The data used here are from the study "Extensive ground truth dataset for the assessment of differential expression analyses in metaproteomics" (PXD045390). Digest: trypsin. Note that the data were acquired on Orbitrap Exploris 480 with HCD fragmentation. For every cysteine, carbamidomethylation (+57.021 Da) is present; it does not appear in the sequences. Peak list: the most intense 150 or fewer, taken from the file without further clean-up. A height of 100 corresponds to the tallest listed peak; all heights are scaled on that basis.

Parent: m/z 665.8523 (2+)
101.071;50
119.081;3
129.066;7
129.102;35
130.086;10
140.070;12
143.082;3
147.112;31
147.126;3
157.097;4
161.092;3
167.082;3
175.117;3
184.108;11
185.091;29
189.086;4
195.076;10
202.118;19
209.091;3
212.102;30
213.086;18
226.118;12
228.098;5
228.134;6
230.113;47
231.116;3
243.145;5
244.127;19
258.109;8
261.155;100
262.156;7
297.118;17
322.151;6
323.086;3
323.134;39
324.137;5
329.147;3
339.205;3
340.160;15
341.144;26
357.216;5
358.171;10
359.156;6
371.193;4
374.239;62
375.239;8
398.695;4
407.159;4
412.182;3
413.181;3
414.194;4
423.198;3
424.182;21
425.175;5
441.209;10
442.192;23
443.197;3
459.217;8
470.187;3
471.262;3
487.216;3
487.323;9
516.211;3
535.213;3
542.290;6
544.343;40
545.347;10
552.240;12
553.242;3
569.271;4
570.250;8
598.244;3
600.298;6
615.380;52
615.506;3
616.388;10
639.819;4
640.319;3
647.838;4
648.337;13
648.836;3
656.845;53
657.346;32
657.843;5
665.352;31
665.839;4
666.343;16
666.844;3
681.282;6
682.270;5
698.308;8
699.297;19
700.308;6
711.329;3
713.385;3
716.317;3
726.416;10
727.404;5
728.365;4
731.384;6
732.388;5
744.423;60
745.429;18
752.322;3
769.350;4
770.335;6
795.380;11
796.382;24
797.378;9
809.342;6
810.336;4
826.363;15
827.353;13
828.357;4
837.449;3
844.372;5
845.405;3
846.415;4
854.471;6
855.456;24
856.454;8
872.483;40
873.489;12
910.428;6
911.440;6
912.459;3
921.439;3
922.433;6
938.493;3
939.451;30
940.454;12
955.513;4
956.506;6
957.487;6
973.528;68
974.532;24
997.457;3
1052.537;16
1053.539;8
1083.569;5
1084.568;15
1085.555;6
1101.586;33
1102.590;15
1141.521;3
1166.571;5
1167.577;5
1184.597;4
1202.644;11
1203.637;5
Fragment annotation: y1 +K (147.112); y2 +N (261.155); y3 +I (374.239); y4 +I (487.323); y5 +G (544.343); y6 +A (615.380); y7 +E (744.423); y8 +Q (872.483); y9 +T (973.528); y10 +Q (1101.586); y11 +T (1202.644); b2 +QT (230.113); b3 +Q (358.171); b4 +T (459.217); b6 +QE (716.317); b8 +AG (844.372); b11 +IIN (1184.597); y1-H2O (129.102); y1-NH3 (130.086); y2-H2O (243.145); y2-NH3 (244.127); y3-NH3 (357.216); y7-H2O (726.416); y8-H2O (854.471); y8-NH3 (855.456); y9-H2O (955.513); y9-NH3 (956.506); y10-H2O (1083.569); y10-NH3 (1084.568); y10-H2O^2 (542.290); b2-H2O (212.102); b2-NH3 (213.086); b3-H2O (340.160); b3-NH3 (341.144); b4-H2O (441.209); b4-NH3 (442.192); b5-H2O (569.271); b5-NH3 (570.250); b6-H2O (698.308); b6-NH3 (699.297); b7-H2O (769.350); b7-NH3 (770.335); b8-H2O (826.363); b8-NH3 (827.353); b9-H2O (939.451); b10-H2O (1052.537); b11-H2O (1166.571); a1 (101.071); a2 (202.118); parent-H2O^2 (656.845); internal AG (129.066); internal IN (228.134); internal QE (258.109); internal QEA (329.147); internal TQE (359.156); internal EAGI (371.193); internal QTQE (487.216); b2+i (231.116); y2+i (262.156); y3+i (375.239); b4-NH3+i (443.197); y5+i (545.347); y6+i (616.388); parent-H2O^2+i (657.346); parent-H2O^2+2i (657.843); y7+i (745.429); b8-NH3+i (828.357); y8-NH3+i (856.454); y8+i (873.489); b9-H2O+i (940.454); y9+i (974.532); b10-H2O+i (1053.539); y10+i (1102.590); b11-H2O+i (1167.577); y11+i (1203.637)
Suggested sequence: QTQTQEAGIINK
Certainty: high, 99%
Molecular formula: C55H95N17O21; Theoretical neutral mass: 1329.6888 Da; Matched intensity: 73%; Bond coverage: 11 of 11; Neutral mass: 1329.690 Da